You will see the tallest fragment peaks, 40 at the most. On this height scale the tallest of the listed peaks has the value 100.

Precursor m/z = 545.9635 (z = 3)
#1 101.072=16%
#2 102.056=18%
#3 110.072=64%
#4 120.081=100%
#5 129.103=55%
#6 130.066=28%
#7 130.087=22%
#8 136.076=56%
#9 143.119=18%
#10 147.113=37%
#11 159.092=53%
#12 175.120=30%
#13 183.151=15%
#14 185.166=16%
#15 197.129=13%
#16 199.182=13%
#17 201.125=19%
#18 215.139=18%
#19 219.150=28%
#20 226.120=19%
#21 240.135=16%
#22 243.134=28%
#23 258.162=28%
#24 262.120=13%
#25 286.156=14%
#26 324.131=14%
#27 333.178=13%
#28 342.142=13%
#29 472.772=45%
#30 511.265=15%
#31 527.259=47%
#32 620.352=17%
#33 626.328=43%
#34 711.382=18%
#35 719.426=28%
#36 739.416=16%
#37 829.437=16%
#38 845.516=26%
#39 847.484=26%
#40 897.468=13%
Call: PLHYISWLVGHEGK
Estimated probability: 0.99
Molecular formula: C78H114N20O19; Theoretical neutral mass: 1634.8569 Da; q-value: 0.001; Source protein: Nardilysin (NRDC, O43847); Location: 457-470; Residues whose order the peaks leave open: P1-Y4, I5-S6, G10-H11, E12-G13
Identified fragments:
102.056: imm(E)
110.072: imm(H)
129.103: y1-H2O
130.087: y1-NH3
136.076: imm(Y)
147.113: y1
159.092: imm(W)
183.151: a2
324.131: int GHE
333.178: y3
511.265: b4
527.259: y5
626.328: y6
711.382: b6
739.416: y7
897.468: b7

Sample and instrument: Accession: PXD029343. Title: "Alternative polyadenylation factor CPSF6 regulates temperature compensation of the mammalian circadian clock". The sample is from Homo sapiens. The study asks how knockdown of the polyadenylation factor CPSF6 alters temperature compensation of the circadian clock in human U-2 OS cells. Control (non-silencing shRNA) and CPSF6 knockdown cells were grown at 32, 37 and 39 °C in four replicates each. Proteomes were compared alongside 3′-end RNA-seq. Digestion enzyme: trypsin. These are HCD spectra acquired on Q Exactive HF.